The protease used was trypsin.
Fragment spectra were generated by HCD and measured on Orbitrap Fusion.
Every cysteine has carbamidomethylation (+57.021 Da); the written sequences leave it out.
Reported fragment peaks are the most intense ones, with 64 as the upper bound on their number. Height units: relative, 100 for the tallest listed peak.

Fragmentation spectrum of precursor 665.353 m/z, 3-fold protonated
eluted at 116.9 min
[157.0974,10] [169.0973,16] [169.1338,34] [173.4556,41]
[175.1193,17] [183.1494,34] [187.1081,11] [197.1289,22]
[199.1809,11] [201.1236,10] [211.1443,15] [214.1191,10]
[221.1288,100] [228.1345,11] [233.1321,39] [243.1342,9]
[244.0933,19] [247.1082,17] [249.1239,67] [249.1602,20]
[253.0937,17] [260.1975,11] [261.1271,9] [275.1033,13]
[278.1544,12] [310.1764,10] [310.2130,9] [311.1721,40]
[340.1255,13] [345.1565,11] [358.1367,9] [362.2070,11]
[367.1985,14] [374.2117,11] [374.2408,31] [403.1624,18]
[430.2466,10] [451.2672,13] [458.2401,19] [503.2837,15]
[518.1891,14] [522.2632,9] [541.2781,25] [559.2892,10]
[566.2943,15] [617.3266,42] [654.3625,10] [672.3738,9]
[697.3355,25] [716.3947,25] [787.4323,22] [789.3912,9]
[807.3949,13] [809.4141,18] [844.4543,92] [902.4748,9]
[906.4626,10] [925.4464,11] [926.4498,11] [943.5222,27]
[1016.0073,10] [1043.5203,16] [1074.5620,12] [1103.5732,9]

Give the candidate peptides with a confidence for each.
TFLPVNFTMVGAVNEGGIK
Estimated confidence: high, 99%

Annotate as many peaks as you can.
221.1288 a2; 228.1345 int(VGA); 244.0933 int(EGG); 249.1239 b2; 260.1975 y2; 310.2130 int(LPV); 311.1721 int(PVN); 358.1367 int(NEGG); 362.2070 b3; 374.2408 y4; 458.2401 int(PVNF); 503.2837 y5; 559.2892 int(PVNFT); 617.3266 y6; 654.3625 b6-H2O; 672.3738 b6; 716.3947 y7; 787.4323 y8; 844.4543 y9; 902.4748 b8-H2O; 943.5222 y10; 1074.5620 y11

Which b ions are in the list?
b2, b3 and b6.

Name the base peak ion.
At m/z 221.1288 the ion is a2, which denotes the first 2 residues (TF), charge 1+, minus CO.

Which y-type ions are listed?
y2, y4, y5, y6, y7, y8, y9, y10 and y11.

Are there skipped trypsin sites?
The peptide contains none.